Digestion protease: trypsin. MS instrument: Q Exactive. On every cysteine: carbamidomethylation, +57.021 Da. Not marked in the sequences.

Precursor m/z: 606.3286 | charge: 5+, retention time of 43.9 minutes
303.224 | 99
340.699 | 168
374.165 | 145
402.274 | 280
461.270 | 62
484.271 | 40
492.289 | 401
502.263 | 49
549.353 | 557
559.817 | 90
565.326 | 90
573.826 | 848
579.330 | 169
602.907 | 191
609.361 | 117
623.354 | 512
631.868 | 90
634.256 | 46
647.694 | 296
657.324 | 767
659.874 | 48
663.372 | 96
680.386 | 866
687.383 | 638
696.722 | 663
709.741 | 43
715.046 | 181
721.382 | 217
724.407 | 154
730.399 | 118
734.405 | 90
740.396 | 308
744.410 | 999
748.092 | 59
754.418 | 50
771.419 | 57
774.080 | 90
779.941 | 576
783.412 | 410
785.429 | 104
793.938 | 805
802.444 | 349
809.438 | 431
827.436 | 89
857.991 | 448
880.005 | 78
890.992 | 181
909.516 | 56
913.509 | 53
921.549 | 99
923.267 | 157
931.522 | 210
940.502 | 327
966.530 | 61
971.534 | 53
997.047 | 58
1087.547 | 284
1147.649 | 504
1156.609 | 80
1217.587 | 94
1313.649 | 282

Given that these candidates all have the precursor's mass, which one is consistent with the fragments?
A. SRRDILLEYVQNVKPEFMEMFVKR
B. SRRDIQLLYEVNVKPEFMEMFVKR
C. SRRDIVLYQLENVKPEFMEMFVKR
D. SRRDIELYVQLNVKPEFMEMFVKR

Answer: A
The number of matched b and y ions is 19 for A, 16 for B, 16 for C and 16 for D.

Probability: 0.99
Assigned peaks: b12++ 744.410, y5 680.386, b9++ 573.826, b13++ 793.938, y10++ 657.324, b17+++ 696.722, b11++ 687.383, y4 549.353, b10++ 623.354, b14++ 857.991, y6 809.438, b19+++ 783.412, b8++ 492.289, b18+++ 740.396, b16+++ 647.694, y8 1087.547, y10 1313.649, y11++ 721.382, y5++ 340.699, b6-NH3 724.407, b13-NH3++ 785.429, y5-NH3 663.372, b8-NH3 966.530, int. PEFME 634.256